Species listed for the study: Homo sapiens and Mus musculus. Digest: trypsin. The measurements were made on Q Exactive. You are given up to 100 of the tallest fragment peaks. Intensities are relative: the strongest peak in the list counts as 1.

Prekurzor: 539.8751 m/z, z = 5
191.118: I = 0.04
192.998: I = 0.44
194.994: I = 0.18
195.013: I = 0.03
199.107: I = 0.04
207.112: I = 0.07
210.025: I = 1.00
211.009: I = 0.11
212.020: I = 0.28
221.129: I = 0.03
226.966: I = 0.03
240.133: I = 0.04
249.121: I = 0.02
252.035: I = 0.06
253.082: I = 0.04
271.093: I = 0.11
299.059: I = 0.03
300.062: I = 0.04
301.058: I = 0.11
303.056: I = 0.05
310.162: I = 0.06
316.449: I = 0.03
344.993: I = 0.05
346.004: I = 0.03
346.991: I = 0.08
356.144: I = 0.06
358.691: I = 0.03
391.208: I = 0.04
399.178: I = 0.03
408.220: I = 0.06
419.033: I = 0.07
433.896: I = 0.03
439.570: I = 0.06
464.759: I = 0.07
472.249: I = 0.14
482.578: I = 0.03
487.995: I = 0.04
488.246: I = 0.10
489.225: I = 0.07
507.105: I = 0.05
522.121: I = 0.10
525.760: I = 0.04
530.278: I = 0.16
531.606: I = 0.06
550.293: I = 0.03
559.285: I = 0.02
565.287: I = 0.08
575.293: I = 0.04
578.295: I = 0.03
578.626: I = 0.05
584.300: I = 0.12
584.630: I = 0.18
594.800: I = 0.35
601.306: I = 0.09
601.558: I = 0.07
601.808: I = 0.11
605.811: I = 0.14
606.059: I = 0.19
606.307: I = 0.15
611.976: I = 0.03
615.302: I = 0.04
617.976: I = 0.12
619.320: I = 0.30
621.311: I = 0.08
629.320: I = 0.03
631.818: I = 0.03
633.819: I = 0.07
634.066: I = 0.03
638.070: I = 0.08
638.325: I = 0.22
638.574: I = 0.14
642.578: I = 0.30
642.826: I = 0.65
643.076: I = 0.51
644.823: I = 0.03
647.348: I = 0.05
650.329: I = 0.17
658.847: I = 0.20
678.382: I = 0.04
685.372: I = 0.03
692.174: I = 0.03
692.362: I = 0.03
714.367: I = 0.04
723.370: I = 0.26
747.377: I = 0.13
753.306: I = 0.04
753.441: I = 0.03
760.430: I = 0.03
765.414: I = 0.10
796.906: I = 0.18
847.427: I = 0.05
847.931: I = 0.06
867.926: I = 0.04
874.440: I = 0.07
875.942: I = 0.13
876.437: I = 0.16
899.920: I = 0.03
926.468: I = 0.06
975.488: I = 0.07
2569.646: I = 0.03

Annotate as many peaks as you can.
y4 = 489.225, y7^2+ +GRI = 408.220, y8^2+ +I = 464.759, y9^2+ +M = 530.278, y10^2+ +E = 594.800, y11^2+ +K = 658.847, y11^3+ = 439.570, y12^2+ +E = 723.370, y12^3+ = 482.578, y13^2+ +F = 796.906, y13^3+ = 531.606, y14^2+ +T = 847.427, y14^3+ = 565.287, y15^2+ +G = 875.942, y15^3+ = 584.300, y16^2+ +T = 926.468, y16^3+ = 617.976, y17^3+ +P = 650.329, b7 = 747.377, y12-H2O^2+ = 714.367, internal FSR = 391.208, internal SRLD = 472.249, y15^3+ M+1 = 584.630, y14^2+ M+1 = 847.931, y15^2+ M+1 = 876.437

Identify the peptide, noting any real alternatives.
GAFSRLDPTGTFEKEMIGRIPC[+57.0215]GR, probability 99%

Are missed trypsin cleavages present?
3, located after R5, K14 and R19.

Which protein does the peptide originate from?
2,4-dienoyl-CoA reductase [(3E)-enoyl-CoA-producing], mitochondrial (DECR1, Q16698, Homo sapiens), residues 247 to 270.

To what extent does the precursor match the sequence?
Taking 539.8747 as the calculated m/z, the error equals +0.8 ppm.

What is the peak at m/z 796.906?
m/z 796.906 represents y13^2+, namely the last 13 residues (FEKEMIGRIPCGR), charge 2+.